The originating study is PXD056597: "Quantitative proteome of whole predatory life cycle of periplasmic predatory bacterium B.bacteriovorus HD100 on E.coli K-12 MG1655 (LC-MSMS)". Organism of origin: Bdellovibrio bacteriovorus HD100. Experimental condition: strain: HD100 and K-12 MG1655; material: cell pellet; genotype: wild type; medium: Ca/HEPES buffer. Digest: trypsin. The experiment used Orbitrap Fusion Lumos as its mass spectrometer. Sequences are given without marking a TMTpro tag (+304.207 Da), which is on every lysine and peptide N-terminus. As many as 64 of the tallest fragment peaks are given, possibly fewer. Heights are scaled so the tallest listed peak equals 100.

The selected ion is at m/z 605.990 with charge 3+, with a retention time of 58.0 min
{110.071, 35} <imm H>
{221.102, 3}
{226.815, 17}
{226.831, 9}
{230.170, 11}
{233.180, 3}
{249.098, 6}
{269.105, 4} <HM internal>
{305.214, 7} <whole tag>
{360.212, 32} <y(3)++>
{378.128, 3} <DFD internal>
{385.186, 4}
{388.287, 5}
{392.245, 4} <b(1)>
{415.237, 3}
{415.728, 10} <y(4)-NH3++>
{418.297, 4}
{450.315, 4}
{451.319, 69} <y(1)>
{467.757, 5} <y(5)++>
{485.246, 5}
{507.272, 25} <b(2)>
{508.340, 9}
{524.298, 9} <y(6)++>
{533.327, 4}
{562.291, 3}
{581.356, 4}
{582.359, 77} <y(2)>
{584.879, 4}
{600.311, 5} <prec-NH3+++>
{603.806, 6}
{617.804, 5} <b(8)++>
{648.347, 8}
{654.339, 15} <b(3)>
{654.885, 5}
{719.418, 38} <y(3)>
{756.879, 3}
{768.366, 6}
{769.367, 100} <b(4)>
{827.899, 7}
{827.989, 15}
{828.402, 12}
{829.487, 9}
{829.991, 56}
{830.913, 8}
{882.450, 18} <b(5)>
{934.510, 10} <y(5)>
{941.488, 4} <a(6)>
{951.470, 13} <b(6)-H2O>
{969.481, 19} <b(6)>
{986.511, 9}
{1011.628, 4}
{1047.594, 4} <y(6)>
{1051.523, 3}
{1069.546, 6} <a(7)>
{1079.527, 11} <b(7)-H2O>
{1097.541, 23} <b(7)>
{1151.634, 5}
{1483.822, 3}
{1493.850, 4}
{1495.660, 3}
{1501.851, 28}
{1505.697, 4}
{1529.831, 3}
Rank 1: SDFDLSQHMK
How sure: almost certain
Monoisotopic mass: 1814.9482 Da
Intensity explained: 65%
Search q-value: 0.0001
Protein: Glycine--tRNA ligase (glyQS, Q6MNT9)
Organism: Bdellovibrio bacteriovorus
Residues whose order the peaks leave open: none